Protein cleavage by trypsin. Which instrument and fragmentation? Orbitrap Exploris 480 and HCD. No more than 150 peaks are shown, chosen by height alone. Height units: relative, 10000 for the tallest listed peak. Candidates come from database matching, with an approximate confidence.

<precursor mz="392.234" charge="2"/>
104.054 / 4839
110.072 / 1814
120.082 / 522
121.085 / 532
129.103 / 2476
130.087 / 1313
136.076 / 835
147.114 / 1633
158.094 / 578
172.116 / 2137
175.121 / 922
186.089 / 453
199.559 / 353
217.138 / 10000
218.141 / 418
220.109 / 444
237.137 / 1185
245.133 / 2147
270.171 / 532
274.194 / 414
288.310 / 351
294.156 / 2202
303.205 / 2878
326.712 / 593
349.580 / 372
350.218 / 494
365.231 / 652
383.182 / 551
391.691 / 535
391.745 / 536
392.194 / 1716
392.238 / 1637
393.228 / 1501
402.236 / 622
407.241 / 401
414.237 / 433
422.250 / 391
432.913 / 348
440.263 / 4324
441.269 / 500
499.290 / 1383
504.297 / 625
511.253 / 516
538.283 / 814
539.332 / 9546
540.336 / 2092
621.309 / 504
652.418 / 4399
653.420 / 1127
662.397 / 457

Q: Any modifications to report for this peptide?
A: No, there is none to report.

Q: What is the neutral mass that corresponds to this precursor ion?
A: Computed: 782.453 Da. Method: (m/z − 1.00728) × 2.

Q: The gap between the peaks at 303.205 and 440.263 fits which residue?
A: A residue mass of 137.059, that of histidine (H), matches the observed gap of 137.058.

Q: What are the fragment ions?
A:
* 104.054 = immonium M
* 110.072 = immonium H
* 129.103 = y1-H2O+
* 130.087 = y1-NH3+
* 147.114 = y1+
* 217.138 = a2+
* 218.141 = a2+ 13C
* 237.137 = int(VH)
* 245.133 = b2+
* 270.171 = y5++
* 294.156 = int(VHG)
* 303.205 = y3+
* 326.712 = y6++
* 350.218 = int(IVH)
* 393.228 = int(VHGV)
* 407.241 = int(IVHG)
* 422.250 = y4-H2O+
* 440.263 = y4+
* 441.269 = y4+ 13C
* 538.283 = b5+
* 539.332 = y5+
* 540.336 = y5+ 13C
* 652.418 = y6+
* 653.420 = y6+ 13C

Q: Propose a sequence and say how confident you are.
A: MIVHGVK [99%]

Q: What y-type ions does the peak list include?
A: y1, y3, y4, y5 and y6.